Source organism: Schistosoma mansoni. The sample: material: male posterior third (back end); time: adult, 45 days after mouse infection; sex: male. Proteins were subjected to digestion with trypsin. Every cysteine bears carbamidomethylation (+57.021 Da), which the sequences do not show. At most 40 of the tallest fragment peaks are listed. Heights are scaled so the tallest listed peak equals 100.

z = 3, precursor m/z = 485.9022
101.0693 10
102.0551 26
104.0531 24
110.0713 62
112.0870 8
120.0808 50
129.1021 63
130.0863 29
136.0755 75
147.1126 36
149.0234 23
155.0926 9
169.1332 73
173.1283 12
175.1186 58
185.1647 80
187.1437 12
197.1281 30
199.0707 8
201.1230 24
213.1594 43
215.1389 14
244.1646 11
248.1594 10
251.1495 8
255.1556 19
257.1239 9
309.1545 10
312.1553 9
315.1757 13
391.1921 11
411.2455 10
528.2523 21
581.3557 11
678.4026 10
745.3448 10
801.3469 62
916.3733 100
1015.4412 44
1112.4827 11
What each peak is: y1 (175.1186), y3 (391.1921), y4 (528.2523), y7 (801.3469), y8 (916.3733), y9 (1015.4412), b2 (213.1594), a2 (185.1647), int(PV-CO) (169.1332), int(PV) (197.1281), int(PVD) (312.1553), imm(E) (102.0551), imm(M) (104.0531), imm(H) (110.0713), imm(R-NH3) (112.0870)
Proposed sequence: VLMPVDGSEHSER, almost certain
PTMs: none | Theoretical neutral mass: 1454.6824 Da | Precursor error: +1.6 ppm | Explained intensity: 57% | Bonds covered: 7 of 12 | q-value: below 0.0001